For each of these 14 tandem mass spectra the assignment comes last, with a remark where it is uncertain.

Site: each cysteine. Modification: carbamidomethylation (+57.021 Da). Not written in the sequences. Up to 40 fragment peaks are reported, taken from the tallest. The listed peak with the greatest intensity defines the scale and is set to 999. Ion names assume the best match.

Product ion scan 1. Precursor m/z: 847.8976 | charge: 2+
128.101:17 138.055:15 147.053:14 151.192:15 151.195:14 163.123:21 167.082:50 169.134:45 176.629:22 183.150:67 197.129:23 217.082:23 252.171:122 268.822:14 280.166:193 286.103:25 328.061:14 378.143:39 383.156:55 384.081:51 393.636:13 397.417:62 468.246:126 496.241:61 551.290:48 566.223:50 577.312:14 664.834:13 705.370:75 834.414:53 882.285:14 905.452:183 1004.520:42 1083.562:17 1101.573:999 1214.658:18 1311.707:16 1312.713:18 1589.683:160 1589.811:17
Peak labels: 169.13 (int PV-CO), 197.13 (int PV), 217.08 (b2), 286.10 (b3-H3PO4), 378.14 (int S(+79.97)PI), 383.16 (b4-H3PO4), 384.08 (b3), 496.24 (b5-H3PO4), 551.29 (y10++), 577.31 (y5), 705.37 (y6), 834.41 (y7), 905.45 (y8), 1004.52 (y9), 1083.56 (y10-H2O), 1101.57 (y10), 1214.66 (y11), 1311.71 (y12), 1312.71 (y12 isotope)
Peptide: SES(+79.97)PIPVAEQGTLMR
Estimated confidence: probable
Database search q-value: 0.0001
Measured neutral mass: 1693.781 Da

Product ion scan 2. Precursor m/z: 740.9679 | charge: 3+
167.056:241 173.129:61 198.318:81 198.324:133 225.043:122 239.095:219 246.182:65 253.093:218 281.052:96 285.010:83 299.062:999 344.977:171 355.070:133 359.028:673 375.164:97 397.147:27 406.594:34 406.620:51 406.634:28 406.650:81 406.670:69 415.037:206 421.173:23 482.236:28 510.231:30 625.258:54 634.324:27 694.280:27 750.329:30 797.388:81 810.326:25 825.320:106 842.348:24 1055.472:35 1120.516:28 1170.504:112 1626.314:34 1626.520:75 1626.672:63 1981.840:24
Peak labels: 246.18 (y2), 253.09 (b2), 397.15 (b4), 482.24 (a5), 510.23 (b5), 625.26 (b6), 634.32 (y5), 694.28 (b7-H3PO4), 797.39 (y6), 825.32 (b8-H3PO4), 1055.47 (y8), 1170.50 (y9)
Peptide: HDSGLDS(+79.97)MKDEEYEQMVK
Estimated confidence: secure
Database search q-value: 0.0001
Measured neutral mass: 2219.882 Da

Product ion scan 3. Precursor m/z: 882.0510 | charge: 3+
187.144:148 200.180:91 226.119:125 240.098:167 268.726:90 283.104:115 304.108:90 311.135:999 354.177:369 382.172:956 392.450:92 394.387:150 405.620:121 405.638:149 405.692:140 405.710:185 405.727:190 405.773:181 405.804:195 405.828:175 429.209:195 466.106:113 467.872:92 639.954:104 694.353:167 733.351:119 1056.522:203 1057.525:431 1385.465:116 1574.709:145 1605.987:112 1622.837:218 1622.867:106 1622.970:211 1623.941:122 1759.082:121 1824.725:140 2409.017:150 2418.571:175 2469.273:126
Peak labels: 240.10 (b2), 311.14 (b3), 354.18 (a4), 382.17 (b4), 429.21 (y4), 694.35 (y7), 1056.52 (y10)
Peptide: (-17.03)-QQAAYYAQTS(+79.97)PQGMPQHPPAPQGQ
Estimated confidence: uncertain
Also possible: (-17.03)-QQAAYY(+79.97)AQTSPQGMPQHPPAPQGQ, outside chance; (-17.03)-QQAAY(+79.97)YAQTSPQGMPQHPPAPQGQ, outside chance
Measured neutral mass: 2643.131 Da

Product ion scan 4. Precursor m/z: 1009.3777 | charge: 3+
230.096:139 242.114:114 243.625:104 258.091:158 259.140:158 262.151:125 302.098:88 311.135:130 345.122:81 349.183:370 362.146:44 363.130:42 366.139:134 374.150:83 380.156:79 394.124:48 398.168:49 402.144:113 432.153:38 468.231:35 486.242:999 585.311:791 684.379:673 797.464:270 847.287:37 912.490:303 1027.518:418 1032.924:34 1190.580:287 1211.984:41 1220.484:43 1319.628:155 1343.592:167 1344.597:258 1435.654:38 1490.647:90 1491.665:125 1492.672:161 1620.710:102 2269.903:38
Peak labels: 230.10 (int PC-CO), 242.11 (b3), 243.63 (y4++), 258.09 (int PC), 262.15 (y2), 302.10 (int GDE), 345.12 (int PCS), 349.18 (y3), 374.15 (a4), 394.12 (int YDD), 402.14 (b4), 432.15 (int PCSS), 468.23 (y4-H2O), 486.24 (y4), 585.31 (y5), 684.38 (y6), 797.46 (y7), 847.29 (b9-H3PO4), 912.49 (y8), 1027.52 (y9), 1032.92 (y19-NH3++), 1190.58 (y10), 1220.48 (y23-H3PO4++), 1319.63 (y11), 1491.67 (y13), 1492.67 (y13 isotope), 1620.71 (y14)
Peptide: SGPCSSS(+79.97)SDSDSGDEGDEYDDIVVHSSR
Estimated confidence: outside chance
Also possible: SGPCSSSS(+79.97)DSDSGDEGDEYDDIVVHSSR, outside chance; SGPCSS(+79.97)SSDSDSGDEGDEYDDIVVHSSR, outside chance; SGPCSSSSDS(+79.97)DSGDEGDEYDDIVVHSSR, outside chance
Measured neutral mass: 3025.111 Da

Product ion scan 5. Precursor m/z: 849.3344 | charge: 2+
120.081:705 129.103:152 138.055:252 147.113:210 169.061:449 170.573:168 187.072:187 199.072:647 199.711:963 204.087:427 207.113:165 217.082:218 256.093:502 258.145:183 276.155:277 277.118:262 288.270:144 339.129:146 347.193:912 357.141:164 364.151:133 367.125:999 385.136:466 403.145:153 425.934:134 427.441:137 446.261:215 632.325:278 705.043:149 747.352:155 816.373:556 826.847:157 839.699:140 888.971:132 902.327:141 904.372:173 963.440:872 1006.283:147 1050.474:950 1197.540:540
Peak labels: 120.08 (imm F), 129.10 (y1-H2O), 147.11 (y1), 169.06 (b2-H2O), 187.07 (b2), 199.07 (int SE-H2O), 217.08 (int SE), 256.09 (b3-H2O), 258.15 (y2-H2O), 276.16 (y2), 277.12 (int EF), 347.19 (y3), 364.15 (int SEF), 385.14 (b4-H2O), 403.15 (b4), 446.26 (y4), 632.33 (y6), 747.35 (y7), 816.37 (y8-H3PO4), 963.44 (y9-H3PO4), 1050.47 (y10-H3PO4), 1197.54 (y11-H3PO4)
Peptide: EGSEFSFS(+79.97)DGEVAEK
Estimated confidence: secure
Measured neutral mass: 1696.654 Da

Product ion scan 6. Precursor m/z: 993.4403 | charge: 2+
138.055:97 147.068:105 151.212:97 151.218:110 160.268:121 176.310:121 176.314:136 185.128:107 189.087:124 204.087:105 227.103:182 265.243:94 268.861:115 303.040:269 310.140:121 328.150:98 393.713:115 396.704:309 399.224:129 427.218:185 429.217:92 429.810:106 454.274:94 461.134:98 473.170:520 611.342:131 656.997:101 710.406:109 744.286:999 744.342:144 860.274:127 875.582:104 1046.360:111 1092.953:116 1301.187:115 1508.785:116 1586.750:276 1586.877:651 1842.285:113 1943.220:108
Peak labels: 185.13 (b2), 189.09 (y2-H3PO4), 611.34 (b6), 710.41 (b7), 860.27 (y7)
Peptide: LAVPTEVSTEVPEMDTS(+79.97)T
Estimated confidence: favoured
Also possible: LAVPTEVSTEVPEMDT(+79.97)ST, outside chance; LAVPTEVSTEVPEMDTST(+79.97), outside chance
Measured neutral mass: 1984.866 Da

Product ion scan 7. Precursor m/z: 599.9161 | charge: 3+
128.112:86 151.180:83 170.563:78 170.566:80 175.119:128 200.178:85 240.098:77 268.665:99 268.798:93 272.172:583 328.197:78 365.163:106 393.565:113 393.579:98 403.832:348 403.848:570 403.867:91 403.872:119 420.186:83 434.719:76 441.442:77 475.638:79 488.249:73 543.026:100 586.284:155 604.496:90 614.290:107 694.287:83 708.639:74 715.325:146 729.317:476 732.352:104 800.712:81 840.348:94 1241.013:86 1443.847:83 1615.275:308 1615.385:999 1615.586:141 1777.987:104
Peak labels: 175.12 (y1), 272.17 (y2), 328.20 (b4), 365.16 (y7-H3PO4++), 488.25 (y4), 586.28 (b6), 614.29 (y6-H3PO4), 715.33 (b7), 729.32 (y7-H3PO4)
Peptide: KGAAEEEQQDS(+79.97)GSEPR
Estimated confidence: probable
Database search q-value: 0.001
Measured neutral mass: 1796.726 Da

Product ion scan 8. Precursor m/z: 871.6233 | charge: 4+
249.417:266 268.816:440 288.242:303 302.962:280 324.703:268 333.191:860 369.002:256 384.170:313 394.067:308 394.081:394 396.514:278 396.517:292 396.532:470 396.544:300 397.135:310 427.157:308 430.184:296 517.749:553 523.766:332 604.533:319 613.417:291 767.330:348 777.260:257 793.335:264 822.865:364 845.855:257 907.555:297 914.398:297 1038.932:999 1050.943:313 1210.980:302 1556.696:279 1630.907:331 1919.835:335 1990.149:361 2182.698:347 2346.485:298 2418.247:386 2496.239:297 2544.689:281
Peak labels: 333.19 (y2), 384.17 (b7++), 517.75 (b10++), 767.33 (b7), 793.34 (y6), 1038.93 (y17-NH3++)
Peptide: TPDTNHTPVALY(+79.97)PDSDLEKEEEESEEDWK
Estimated confidence: uncertain
Measured neutral mass: 3482.464 Da

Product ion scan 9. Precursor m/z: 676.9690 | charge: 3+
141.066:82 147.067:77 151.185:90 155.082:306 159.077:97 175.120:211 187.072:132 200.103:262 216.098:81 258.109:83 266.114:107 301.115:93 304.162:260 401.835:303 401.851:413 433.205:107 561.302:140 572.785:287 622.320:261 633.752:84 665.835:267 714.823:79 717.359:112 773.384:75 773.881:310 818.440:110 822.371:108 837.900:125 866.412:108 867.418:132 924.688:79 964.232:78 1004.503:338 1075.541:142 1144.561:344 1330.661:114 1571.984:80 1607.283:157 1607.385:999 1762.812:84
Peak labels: 159.08 (int GE-CO), 175.12 (y1), 187.07 (int GE), 200.10 (b3), 216.10 (int NT), 258.11 (int AGE), 301.12 (int GEN), 304.16 (y2), 433.21 (y3), 561.30 (y4), 572.79 (y10-H3PO4++), 622.32 (y11-H3PO4++), 665.84 (y12-H3PO4++), 714.82 (y12++), 773.38 (y14-H3PO4++), 818.44 (y6), 822.37 (y14++), 837.90 (y15-H3PO4++), 866.41 (y16-H3PO4++), 1004.50 (y8), 1075.54 (y9), 1144.56 (y10-H3PO4), 1330.66 (y12-H3PO4)
Peptide: GAAGENTSVS(+79.97)AGEEKKEER
Estimated confidence: secure
Measured neutral mass: 2027.885 Da

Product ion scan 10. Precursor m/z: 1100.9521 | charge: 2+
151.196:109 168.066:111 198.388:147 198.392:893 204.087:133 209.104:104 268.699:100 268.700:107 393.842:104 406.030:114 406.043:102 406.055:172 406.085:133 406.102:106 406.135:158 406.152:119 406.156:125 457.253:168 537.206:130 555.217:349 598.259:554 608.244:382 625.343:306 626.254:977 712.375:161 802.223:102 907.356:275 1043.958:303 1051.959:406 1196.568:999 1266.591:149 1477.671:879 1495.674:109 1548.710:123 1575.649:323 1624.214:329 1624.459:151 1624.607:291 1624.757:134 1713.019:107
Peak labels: 209.10 (int HA), 457.25 (y4), 537.21 (b6-H2O), 555.22 (b6), 598.26 (a7), 608.24 (b7-H2O), 625.34 (y6), 626.25 (b7), 712.38 (y7), 907.36 (b10-H3PO4), 1051.96 (parent-H3PO4++), 1196.57 (y12), 1477.67 (y15-H3PO4), 1548.71 (y16-H3PO4), 1575.65 (y15)
Peptide: TSGGDHAPDS(+79.97)PSGENSPAPQGR
Estimated confidence: probable
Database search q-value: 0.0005
Measured neutral mass: 2199.890 Da

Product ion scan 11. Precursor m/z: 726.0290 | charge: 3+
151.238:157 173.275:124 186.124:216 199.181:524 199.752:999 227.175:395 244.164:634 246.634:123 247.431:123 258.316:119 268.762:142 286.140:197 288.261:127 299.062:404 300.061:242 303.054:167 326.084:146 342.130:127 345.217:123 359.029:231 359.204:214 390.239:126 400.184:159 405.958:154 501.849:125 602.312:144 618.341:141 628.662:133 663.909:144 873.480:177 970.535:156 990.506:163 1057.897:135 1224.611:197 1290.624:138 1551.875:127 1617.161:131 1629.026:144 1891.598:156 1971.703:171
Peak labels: 286.14 (b3), 359.20 (y3), 400.18 (b4), 618.34 (y12-H3PO4++), 873.48 (y8), 970.54 (y9)
Peptide: DGLNQTTIPVS(+79.97)PPSTTKPSR
Estimated confidence: probable
Measured neutral mass: 2175.065 Da

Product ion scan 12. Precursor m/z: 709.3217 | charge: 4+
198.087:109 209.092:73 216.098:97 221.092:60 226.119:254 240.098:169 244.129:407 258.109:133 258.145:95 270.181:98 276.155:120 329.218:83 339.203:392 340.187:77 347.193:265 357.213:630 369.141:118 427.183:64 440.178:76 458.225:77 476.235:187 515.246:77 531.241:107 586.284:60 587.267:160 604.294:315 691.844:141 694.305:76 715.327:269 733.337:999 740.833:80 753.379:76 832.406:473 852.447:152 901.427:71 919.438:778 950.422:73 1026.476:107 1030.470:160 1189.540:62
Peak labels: 198.09 (int SQ-H2O), 216.10 (int SQ), 221.09 (int YG), 226.12 (b2-H2O), 240.10 (int EQ-H2O), 244.13 (b2), 258.11 (int EQ), 258.15 (y2-H2O), 276.16 (y2), 329.22 (a3), 339.20 (b3-H2O), 340.19 (b3-NH3), 347.19 (y3), 357.21 (b3), 458.23 (y4-H2O), 476.24 (y4), 515.25 (y9-H2O++), 586.28 (y5-H2O), 587.27 (y5-NH3), 604.29 (y5), 691.84 (b13-H3PO4++), 715.33 (y6-H2O), 733.34 (y6), 740.83 (b13++), 753.38 (b7-H3PO4), 832.41 (y7), 852.45 (b8-H3PO4), 901.43 (y8-H2O), 919.44 (y8), 950.42 (b8), 1030.47 (y9-NH3), 1189.54 (b10-H2O)
Peptide: DKLPST(+79.97)EVKEDSAYGSQSVEQEAEK
Estimated confidence: uncertain
Also possible: DKLPS(+79.97)TEVKEDSAYGSQSVEQEAEK, uncertain
Measured neutral mass: 2833.258 Da

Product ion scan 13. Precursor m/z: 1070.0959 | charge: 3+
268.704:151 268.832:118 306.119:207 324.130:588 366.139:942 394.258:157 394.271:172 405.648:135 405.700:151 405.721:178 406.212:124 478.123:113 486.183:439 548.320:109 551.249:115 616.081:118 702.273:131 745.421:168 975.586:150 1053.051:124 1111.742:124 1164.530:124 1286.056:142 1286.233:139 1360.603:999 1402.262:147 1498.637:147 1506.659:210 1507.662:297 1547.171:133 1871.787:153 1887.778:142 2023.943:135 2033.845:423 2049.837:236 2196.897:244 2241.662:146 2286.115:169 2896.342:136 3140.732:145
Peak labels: no ion series assigned
Peptide: unassigned
Measured neutral mass: 3207.266 Da

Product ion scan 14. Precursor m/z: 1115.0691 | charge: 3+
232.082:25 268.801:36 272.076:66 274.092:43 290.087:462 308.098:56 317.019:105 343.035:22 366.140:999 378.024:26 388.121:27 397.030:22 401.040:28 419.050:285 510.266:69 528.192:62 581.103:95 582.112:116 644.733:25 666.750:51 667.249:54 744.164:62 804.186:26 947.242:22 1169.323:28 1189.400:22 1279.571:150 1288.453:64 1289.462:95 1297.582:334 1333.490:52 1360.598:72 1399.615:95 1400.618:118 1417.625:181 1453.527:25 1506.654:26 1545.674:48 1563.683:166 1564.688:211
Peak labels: no ion series assigned
Peptide: unassigned
Measured neutral mass: 3342.185 Da

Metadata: The analysed material came from Homo sapiens. The study examines how two DNA damaging agents, etoposide and hydroxyurea, change the phosphorylation of the NF-kB subunit RelA and its binding partners over time in U2OS cells. HA-tagged RelA was immunoprecipitated from cells treated for 30, 60 or 120 min or from DMSO controls, in three biological replicates, and phosphopeptides were quantified label-free. Sample conditions: strain: U2OS expressing HA-RelA; material: HA-RelA immunoprecipitate from cell lysate; genotype: stable HA-RelA expression; extract: TiO2 phosphopeptide enrichment; medium: DMEM with 10% fetal bovine serum. The protease here was trypsin. The mass spectrometer used was Q Exactive HF, with CID as the fragmentation method.